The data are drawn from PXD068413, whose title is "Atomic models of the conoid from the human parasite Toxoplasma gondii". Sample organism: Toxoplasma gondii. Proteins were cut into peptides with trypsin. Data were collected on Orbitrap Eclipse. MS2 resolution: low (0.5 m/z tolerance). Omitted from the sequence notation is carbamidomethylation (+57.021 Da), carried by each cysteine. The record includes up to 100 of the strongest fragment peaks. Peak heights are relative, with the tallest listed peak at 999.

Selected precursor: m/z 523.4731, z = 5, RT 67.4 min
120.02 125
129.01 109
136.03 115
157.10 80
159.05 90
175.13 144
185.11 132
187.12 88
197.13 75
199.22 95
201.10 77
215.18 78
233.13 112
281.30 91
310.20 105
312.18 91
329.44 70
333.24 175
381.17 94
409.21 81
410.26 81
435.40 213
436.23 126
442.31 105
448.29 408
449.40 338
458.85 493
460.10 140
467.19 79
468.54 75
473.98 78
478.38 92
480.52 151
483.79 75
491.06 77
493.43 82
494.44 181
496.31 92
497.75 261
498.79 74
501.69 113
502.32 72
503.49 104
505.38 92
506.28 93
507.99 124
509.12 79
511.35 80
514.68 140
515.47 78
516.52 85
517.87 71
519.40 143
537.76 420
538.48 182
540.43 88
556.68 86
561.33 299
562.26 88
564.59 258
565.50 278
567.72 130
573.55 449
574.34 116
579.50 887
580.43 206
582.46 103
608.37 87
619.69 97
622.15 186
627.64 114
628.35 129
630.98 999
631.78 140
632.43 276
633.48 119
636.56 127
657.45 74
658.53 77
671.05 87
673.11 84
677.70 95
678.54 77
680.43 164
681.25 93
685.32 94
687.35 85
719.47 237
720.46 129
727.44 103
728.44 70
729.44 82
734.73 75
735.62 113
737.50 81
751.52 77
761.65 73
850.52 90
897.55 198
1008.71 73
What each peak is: 175.13: y1 +R | 458.85: y8^2 | 537.76: y10^2 +SA | 573.55: y11^2 +A | 630.98: y12^2 +D | 680.43: y13^2 +V | 185.11: b2 +SP | 687.35: b6 | 897.55: b8 +PL | 497.75: b9^2 +P | 579.50: b10^2 +Y | 677.70: b12^2 +PV | 136.03: imm Y
Leading candidate: SPDLHHPLPYPVDASACGLAALRR - high
Mass error: +0.4 ppm | Matched intensity: 30% | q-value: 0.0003 | Protein match: Dolichyl-diphosphooligosaccharide--protein glycosyltransferase subunit 1 (TGME49_202572, S8GNS1) | Organism: Toxoplasma gondii | Observed mass: 2612.329 Da